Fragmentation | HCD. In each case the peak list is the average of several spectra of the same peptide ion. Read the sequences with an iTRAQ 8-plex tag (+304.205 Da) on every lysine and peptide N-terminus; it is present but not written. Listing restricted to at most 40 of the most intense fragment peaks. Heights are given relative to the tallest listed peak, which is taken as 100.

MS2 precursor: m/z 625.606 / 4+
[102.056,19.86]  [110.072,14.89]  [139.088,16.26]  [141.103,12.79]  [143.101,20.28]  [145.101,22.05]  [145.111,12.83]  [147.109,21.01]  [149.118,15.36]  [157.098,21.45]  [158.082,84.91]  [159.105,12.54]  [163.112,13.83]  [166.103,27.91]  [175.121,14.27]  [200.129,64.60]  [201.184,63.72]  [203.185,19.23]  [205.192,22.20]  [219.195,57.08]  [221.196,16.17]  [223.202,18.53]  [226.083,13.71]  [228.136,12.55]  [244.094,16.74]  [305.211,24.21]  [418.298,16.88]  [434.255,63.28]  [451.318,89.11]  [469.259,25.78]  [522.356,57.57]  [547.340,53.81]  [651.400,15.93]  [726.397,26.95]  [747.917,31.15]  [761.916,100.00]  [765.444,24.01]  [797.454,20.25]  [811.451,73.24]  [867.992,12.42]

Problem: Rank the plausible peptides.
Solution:
  ELPPEERPAAGAVINEAK [high]

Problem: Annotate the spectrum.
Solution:
451.32 y1
522.36 y2
651.40 y3
765.44 y4
434.26 b1
547.34 b2
726.40 b11^2
761.92 b12^2
811.45 b13^2
867.99 b14^2
226.08 NE-18 internal
228.14 IN internal
244.09 NE internal
102.06 Imm-E
305.21 whole tag

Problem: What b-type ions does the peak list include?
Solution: b1, b2, b11, b12, b13 and b14.

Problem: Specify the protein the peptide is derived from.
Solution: Phenylalanine--tRNA ligase alpha subunit (pheS, P08312), residues 47 to 64.